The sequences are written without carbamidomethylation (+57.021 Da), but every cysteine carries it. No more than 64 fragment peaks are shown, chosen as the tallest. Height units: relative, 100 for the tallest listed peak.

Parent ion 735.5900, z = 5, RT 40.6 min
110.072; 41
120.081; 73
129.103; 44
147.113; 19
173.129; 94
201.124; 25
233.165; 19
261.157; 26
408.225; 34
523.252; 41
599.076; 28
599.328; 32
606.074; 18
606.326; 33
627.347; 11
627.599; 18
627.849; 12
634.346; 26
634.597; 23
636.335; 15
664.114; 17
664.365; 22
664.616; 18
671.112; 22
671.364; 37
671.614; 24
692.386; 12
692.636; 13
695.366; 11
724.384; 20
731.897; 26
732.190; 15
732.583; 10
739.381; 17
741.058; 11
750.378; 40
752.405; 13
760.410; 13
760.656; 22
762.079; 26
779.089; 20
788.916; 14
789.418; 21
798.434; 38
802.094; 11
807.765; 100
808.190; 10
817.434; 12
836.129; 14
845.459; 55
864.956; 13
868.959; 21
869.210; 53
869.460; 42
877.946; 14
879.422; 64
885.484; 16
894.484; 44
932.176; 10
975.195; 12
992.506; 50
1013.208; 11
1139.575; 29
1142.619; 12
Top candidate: SLDEHYHIRVNLVKTIHDLHLFIENIDFNK isolated at M+1, 0.85 / SLDEHYHIRVN[Deamidated]LVKTIHDLHLFIENIDFNK, 0.05
PTMs: none
Elemental formula: C168H258N46O47
Monoisotopic mass: 3671.9212 Da
Share of listed intensity explained: 56%
Protein match: Apolipoprotein B-100 (APOB, P04114)
Protein's organism: Homo sapiens
Precursor neutral mass: 3672.914 Da (M+1 peak)
Ion assignments for the leading candidate:
807.765 → b20+++
173.129 → a2
120.081 → immonium F
879.422 → y7
845.459 → b21+++
992.506 → y8
894.484 → b22+++
129.103 → y1-H2O
110.072 → immonium H
523.252 → y4
750.378 → y6
408.225 → y3
1139.575 → y9
762.079 → b19+++
261.157 → y2
201.124 → b2
789.418 → b13++ iso1
724.384 → b18+++
147.113 → y1
739.381 → b12++
636.335 → y5
788.916 → b13++
877.946 → y14++
1142.619 → b19++
975.195 → b24+++
695.366 → y11++
1013.208 → b25+++
932.176 → b23+++

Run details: The biological material was derived from Homo sapiens. Experimental condition: material: blood plasma. Proteolysis was carried out with trypsin. Acquired with HCD fragmentation.